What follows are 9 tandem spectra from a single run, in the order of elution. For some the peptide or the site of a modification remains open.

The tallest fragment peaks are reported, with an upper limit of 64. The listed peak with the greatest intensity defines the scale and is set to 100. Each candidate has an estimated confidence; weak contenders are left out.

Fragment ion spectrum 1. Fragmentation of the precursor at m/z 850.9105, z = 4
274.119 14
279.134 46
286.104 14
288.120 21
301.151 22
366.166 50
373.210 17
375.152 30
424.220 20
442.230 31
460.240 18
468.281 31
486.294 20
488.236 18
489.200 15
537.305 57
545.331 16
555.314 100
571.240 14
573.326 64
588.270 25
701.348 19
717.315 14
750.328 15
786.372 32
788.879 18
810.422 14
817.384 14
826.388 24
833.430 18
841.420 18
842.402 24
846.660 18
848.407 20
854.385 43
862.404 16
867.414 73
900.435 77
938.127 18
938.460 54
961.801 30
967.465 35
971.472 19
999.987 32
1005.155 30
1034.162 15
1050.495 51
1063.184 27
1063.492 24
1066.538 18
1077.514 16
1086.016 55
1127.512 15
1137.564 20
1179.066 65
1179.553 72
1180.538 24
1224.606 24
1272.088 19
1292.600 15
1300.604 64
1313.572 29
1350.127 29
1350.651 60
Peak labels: y23+++ 900.44, y22+++ 867.41, y20++ 1179.07, y22++ 1300.60, y19++ 1086.02, b26+++ iso1 938.46, y18++ 1050.50, y6+ 854.39, y7+ 967.47, y20+++ 786.37, y17++ 999.99, internal-SSEA 375.15, y25+++ 961.80, y23++ 1350.13, b6+ 588.27, y10+ 1224.61, b3+ 301.15, internal-SEA 288.12, y9+ 1137.56, y21+++ 848.41, y21++ 1272.09, b7+ 701.35, y16++ 971.47, y8+ 1066.54, y13++ 788.88, b26+++ 938.13, y19-NH3++ 1077.51, y5+ 717.32, b6-NH3+ 571.24
Putative IDs:
#1 VNSSEAIVGWWATGHEVTNHSAVIHEYYSR at M+1	99%
Taxon: Psylliodes chrysocephalus | Residues the ladder does not order: V1-S3, S4-E5, H15-V17, T18-H20, Y27-R30

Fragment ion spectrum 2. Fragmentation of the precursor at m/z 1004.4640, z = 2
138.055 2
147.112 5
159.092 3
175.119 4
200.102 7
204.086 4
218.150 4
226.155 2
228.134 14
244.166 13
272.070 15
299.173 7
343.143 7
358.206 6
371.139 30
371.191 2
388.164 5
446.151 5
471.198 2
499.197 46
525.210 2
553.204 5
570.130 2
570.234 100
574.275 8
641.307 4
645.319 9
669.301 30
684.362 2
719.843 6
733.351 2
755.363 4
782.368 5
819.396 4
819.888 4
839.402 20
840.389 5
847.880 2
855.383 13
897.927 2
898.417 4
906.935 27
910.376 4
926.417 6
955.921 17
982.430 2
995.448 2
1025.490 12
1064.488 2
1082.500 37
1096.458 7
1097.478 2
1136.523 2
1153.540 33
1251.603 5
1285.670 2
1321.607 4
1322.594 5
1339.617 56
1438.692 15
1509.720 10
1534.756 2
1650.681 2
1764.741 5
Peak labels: b5+ 570.23, y12+ 1339.62, b4+ 499.20, y10+ 1082.50, y11+ 1153.54, b6+ 669.30, b3+ 371.14, y8+ 839.40, y13+ 1438.69, b2+ 272.07, internal-VQ 228.13, b7+ 855.38, y2+ 244.17, y9+ 1025.49, y14+ 1509.72, y6+ 645.32, y5+ 574.28, a3+ 343.14, internal-QA 200.10, internal-VQA 299.17, y13++ 719.84, b8+ 926.42, y3+ 358.21, y12-NH3+ 1322.59, y7+ 782.37, b16+ 1764.74, b5-NH3+ 553.20, y1+ 147.11, y14++ 755.36, a8+ 898.42, y15++ 819.40, a6+ 641.31, y12-H2O+ 1321.61, immonium W 159.09, a4+ 471.20, y2-H2O+ 226.16, y11-NH3+ 1136.52, y10-H2O+ 1064.49, precursor-H2O++ 995.45
Putative IDs:
#1 C(+57.02)Q(-17.03)VQAVWAGWGHASENPK	70%

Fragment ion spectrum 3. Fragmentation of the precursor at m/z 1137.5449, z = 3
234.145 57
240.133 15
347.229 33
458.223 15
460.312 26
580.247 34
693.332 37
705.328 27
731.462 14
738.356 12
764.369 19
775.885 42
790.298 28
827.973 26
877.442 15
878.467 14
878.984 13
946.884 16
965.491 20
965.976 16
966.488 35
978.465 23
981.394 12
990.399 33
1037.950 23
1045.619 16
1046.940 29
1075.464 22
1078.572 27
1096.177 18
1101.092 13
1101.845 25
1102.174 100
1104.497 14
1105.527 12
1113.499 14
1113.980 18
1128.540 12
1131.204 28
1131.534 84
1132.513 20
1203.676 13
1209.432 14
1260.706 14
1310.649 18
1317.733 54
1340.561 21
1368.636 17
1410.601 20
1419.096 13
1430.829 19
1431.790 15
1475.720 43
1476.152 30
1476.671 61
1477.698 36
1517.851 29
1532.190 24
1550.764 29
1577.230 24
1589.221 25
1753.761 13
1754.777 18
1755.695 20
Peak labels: precursor-NH3+++ 1131.53, y29++ 1476.67, y2+ 234.15, y15+ 1317.73, y3+ 347.23, b17++ 990.40, b18++ 1046.94, y17+ 1517.85, precursor-H2O+++ 1131.20, b7+ 790.30, y18++ 827.97, y4+ 460.31, b30++ 1532.19, b18-H2O++ 1037.95, b19++ 1075.46, b15+ 1755.70, b28-NH3++ 1410.60, y16+ 1430.83, y26++ 1310.65, y11+ 1045.62, b16++ 946.88, b4+ 458.22, b2-H2O+ 240.13, y14+ 1260.71, y7+ 731.46, b10+ 1209.43, y19++ 878.47, y13+ 1203.68, b28++ 1419.10, y23++ 1101.09, b17-H2O++ 981.39
Putative IDs:
#1 KEAEGC(+57.02)DC(+57.02)MQGFQLTHSLGGGTGSGLGTLLISK at M+1	99%
Taxon: Psylliodes chrysocephalus | Residues the ladder does not order: K1-E4, G5-D7, C8-Q10, G11-L14, G21-T22, G23-L26, G27-T28, S32-K33

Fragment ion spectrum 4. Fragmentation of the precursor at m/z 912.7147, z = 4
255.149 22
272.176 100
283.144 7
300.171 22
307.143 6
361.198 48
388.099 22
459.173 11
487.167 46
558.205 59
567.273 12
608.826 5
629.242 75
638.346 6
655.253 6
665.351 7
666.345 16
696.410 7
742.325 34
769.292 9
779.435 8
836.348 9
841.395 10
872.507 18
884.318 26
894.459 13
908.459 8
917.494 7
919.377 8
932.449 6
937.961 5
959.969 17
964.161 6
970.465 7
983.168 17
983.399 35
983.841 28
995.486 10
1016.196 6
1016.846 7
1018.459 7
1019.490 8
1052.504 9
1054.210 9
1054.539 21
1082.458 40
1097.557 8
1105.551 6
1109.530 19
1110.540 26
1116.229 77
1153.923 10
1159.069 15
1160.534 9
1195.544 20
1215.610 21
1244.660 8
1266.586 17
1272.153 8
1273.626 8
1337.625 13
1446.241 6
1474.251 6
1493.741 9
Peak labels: a2+ 272.18, y31+++ 1116.23, y2+ 361.20, b2+ 300.17, y29+++ iso1 1054.54, y22++ 1215.61, y20++ 1109.53, y27+++ 983.17, y17++ 959.97, y21++ 1159.07, y18++ 995.49, y32+++ 1153.92, y7+ 836.35, y29+++ 1054.21, y19++ 1052.50, y23++ 1272.15, y27++ 1474.25, y28+++ 1016.20, y26+++ 964.16, b11++ 608.83
Putative IDs:
#1 WIGENVGPIHILVNNAGLTRPTNLTEGSTDDWR at M+2	80%
#2 WIGEN(+0.98)VGPIHILVNNAGLTRPTNLTEGSTDDWR at M+1	10%
Taxon: Psylliodes chrysocephalus

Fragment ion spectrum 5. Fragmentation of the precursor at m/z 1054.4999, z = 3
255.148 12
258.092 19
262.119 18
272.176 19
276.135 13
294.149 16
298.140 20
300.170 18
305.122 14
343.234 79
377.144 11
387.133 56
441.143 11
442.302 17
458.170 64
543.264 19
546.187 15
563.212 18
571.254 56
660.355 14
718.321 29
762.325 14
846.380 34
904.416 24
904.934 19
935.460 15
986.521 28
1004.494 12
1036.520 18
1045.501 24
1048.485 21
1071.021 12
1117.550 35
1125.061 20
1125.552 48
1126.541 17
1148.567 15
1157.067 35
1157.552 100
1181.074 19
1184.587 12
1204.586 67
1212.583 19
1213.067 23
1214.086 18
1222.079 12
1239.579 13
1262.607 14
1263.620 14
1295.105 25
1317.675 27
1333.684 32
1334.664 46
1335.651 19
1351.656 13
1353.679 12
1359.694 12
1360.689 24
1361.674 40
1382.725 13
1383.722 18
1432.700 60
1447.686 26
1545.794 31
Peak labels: y3-CH4SO+ 343.23, b4+ 458.17, b3+ 387.13, b5+ 571.25, b7+ 846.38, b6+ 718.32, internal-PEA 298.14, b2+ 258.09, y2+ 294.15, y10+ 1239.58
Putative IDs:
#1 C(+57.02)PEALFQPSFLGMEAAGIHETTYNSIM(+15.99)K at M+3	65%
#2 C(+57.02)PEALFQPSFLGMEAAGIHETTYN(+0.98)SIM(+15.99)K at M+2	20%
Taxon: Psylliodes chrysocephalus

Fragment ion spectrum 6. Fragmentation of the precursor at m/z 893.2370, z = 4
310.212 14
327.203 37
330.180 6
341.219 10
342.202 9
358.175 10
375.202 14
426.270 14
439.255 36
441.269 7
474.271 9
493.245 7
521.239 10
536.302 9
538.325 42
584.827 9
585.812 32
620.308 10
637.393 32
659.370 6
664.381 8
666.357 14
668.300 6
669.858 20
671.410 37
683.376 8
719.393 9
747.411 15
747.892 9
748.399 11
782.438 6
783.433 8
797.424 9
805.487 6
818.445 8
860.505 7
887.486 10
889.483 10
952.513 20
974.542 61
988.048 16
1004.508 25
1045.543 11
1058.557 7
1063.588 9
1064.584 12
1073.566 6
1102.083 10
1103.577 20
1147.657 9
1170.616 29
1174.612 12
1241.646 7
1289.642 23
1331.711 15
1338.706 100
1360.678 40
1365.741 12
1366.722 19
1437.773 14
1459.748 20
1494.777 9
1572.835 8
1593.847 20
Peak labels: y12+ 1338.71, b9+ 974.54, internal-PVIEV 538.33, y6+ 671.41, y6-H2O++ 327.20, internal-PVIE 439.26, y10++ 585.81, internal-PVIEVV 637.39, y10+ 1170.62, b14+ 1593.85, y12++ 669.86, y18++ 988.05, b12+ 1331.71, y13+ 1437.77, internal-PVI 310.21, b12++ 666.36, b13++ iso1 748.40, y8+ 887.49, b3+ 341.22, internal-PPYY 521.24, internal-PPYYV 620.31, internal-PPY 358.18, b11++ 584.83, b10++ 536.30, b13+ 1494.78, b13++ 747.89, b14++ 797.42, internal-VIE 342.20, y13++ 719.39, b6+ 664.38, b8+ 860.51, internal-VIEV 441.27, y11+ 1241.65, y9+ 1073.57
Putative IDs:
#1 NIIVSHPVNPPYYVPVIEVVPAPWTDPEVAKK at M+2	99%
Taxon: Psylliodes chrysocephalus | Residues the ladder does not order: N1-I3, V4-H6, P7-V8, P15-V19, T25-D26, P27-K32

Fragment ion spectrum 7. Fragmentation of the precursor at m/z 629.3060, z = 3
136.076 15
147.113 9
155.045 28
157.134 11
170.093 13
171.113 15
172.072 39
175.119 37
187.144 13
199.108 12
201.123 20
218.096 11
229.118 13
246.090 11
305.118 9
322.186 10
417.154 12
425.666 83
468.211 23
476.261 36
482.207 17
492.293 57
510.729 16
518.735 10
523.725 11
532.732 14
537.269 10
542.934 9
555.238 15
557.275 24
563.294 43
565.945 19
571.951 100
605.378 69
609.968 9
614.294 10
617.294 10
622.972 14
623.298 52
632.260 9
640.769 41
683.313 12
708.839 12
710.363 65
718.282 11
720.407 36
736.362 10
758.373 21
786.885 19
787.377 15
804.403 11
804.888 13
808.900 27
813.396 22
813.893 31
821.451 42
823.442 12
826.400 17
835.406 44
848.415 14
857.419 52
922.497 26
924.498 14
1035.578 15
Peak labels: y6+ 710.36, y5+ 563.29, y1+ 175.12, y4+ 476.26, y8+ 924.50, y7+ 823.44, a2+ 218.10, b6+ 718.28, b2+ 246.09
Putative IDs:
#1 NMTQQDLETLFSPFGR at M+2	99%
Taxon: Psylliodes chrysocephalus | Residues the ladder does not order: N1-M2, T3-D6, L7-E8, P13-G15

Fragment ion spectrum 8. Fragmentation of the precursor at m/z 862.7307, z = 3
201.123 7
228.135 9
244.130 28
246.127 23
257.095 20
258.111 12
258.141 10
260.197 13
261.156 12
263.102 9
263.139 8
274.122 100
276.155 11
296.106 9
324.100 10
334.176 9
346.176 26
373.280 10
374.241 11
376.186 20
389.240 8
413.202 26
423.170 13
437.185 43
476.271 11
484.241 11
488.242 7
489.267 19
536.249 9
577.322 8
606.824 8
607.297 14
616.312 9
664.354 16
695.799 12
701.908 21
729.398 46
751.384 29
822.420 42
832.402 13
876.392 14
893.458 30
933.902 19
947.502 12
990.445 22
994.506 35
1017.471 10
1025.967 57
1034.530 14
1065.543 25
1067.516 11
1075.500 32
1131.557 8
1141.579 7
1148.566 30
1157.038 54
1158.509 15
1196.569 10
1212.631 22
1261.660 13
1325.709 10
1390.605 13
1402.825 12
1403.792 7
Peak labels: b2+ 274.12, y19++ 1025.97, y21++ 1157.04, b3+ 437.19, y8+ 822.42, y10+ 994.51, y20++ 1075.50, y9+ 893.46, y7+ 751.38, internal-ATA 244.13, y11+ 1065.54, a2+ 246.13, y18++ 990.45, internal-LDF 376.19, y17++ 933.90, y6+ 664.35, y16++ 876.39, b5+ 607.30, b11+ 1390.61, internal-C(+57.02)YV 423.17, y4+ 476.27, y2+ 276.16, y2-H2O+ 258.14, internal-C(+57.02)Y 324.10, internal-YVA 334.18, internal-DF 263.10, internal-C(+57.02)Y-CO 296.11, b4+ 536.25, y5+ 577.32, y3+ 389.24, internal-YV 263.14, internal-SL 201.12
Putative IDs:
#1 LC(+57.02)YVALDFEQEMATAASSTSLEK + a sodium ion in place of a proton (+21.982 Da) (site open)	90%
Taxon: Psylliodes chrysocephalus

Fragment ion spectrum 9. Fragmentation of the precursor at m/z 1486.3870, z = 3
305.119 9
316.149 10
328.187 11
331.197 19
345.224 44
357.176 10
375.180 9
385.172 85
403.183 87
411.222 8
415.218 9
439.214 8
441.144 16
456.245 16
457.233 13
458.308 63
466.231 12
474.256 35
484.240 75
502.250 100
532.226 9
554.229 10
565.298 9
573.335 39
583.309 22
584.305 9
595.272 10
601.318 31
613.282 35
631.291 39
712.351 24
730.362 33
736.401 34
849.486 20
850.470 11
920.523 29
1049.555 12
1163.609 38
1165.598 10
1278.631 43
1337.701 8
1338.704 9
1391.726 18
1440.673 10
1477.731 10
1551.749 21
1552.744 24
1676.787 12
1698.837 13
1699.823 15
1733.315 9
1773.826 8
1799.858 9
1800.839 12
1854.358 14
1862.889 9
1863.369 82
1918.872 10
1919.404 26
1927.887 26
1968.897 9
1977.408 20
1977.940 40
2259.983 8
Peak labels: b5+ 502.25, b4+ 403.18, b4-H2O+ 385.17, y32++ 1863.37, b5-H2O+ 484.24, y4+ 458.31, y3+ 345.22, y11+ 1278.63, y5+ 573.34, y10+ 1163.61, a5+ 474.26, y6+ 736.40, b7+ 730.36, b6+ 601.32, y8+ 920.52, y33-NH3++ 1919.40, y33++ 1927.89, b7-H2O+ 712.35, y13+ iso1 1552.74, b6-H2O+ 583.31, y13+ 1551.75, y7+ 849.49, y34++ 1977.41, y12+ 1391.73, y32-H2O++ 1854.36, y14+ 1698.84, y9+ 1049.56, internal-VVE 328.19, y33-H2O++ 1918.87, y24++ 1440.67, internal-DTV 316.15, y15+ 1799.86, y30++ 1733.32, y34-NH3++ 1968.90, internal-DTVV 415.22, y19+ 2259.98
Putative IDs:
#1 VSDTVVEPYNATLSVHQLIEN(+0.98)TDETFC(+57.02)IDNEALYDIGIR at M+2	65%
#2 VSDTVVEPYNATLSVHQ(+0.98)LIENTDETFC(+57.02)IDNEALYDIGIR at M+2	15%
#3 VSDTVVEPYNATLSVHQLIENTDETFC(+57.02)IDNEALYDIGIR at M+3	5%
#4 VSDTVVEPYN(+0.98)ATLSVHQLIENTDETFC(+57.02)IDNEALYDIGIR at M+2	5%
Taxon: Psylliodes chrysocephalus

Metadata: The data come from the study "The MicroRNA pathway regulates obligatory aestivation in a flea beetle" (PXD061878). Sample organism: Psylliodes chrysocephalus. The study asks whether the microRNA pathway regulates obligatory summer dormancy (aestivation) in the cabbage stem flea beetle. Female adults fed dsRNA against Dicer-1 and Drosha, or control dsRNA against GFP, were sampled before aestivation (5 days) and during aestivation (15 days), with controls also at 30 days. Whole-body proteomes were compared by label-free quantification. The sample: material: whole body, adult females (pool of 4). The protease used was trypsin. The fragmentation method was HCD, and the measurements were made on Q Exactive.